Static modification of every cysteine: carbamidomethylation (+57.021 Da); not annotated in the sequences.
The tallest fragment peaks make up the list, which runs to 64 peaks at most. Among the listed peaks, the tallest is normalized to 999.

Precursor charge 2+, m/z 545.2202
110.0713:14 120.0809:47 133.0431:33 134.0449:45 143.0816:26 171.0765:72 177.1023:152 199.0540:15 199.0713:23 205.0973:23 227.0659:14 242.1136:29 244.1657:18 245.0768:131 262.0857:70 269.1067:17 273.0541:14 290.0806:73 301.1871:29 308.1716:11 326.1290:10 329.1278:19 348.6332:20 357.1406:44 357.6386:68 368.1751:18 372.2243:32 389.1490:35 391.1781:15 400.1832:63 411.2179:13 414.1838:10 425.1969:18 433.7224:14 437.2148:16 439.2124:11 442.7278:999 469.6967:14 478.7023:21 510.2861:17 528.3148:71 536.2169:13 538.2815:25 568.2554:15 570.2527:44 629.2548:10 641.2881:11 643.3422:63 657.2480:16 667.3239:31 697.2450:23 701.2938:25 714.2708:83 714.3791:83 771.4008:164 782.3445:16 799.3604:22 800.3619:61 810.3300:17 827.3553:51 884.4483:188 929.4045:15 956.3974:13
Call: CEVMHGIED [99%]
Mods: only the fixed ones | Calculated mass: 1088.4267 Da | Cleavages seen: 8 of 8 | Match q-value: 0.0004 | Source protein: Aggrecan core protein (ACAN, P16112) | Species: Homo sapiens
Annotation:
- 110.07: imm. H
- 133.04: a1
- 134.04: y1
- 245.08: y2-H2O
- 262.09: a2
- 290.08: b2
- 308.17: int HGI
- 326.13: int MHG
- 329.13: b5++
- 348.63: b6-H2O++
- 357.64: b6++
- 368.18: int VMH
- 389.15: b3
- 414.18: b7++
- 425.20: int VMHG
- 437.21: int HGIE
- 439.21: int MHGI
- 469.70: b8-H2O++
- 478.70: b8++
- 536.22: precursor-H2O++
- 570.25: y5
- 629.25: a5
- 657.25: b5
- 701.29: y6
- 714.27: b6
- 782.34: y7-H2O
- 799.36: a7
- 800.36: y7
- 827.36: b7
- 929.40: y8
- 956.40: b8

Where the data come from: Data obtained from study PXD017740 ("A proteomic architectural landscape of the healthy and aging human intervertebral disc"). Sampled organism(s): Homo sapiens. Experimental condition: material: intervertebral disc; extract: 4M guanidine hydrochloride extract, tryptic peptides; fraction: high pH reversed-phase fraction 2. The digestion used trypsin. Fragmentation: HCD; instrument: Orbitrap Fusion Lumos.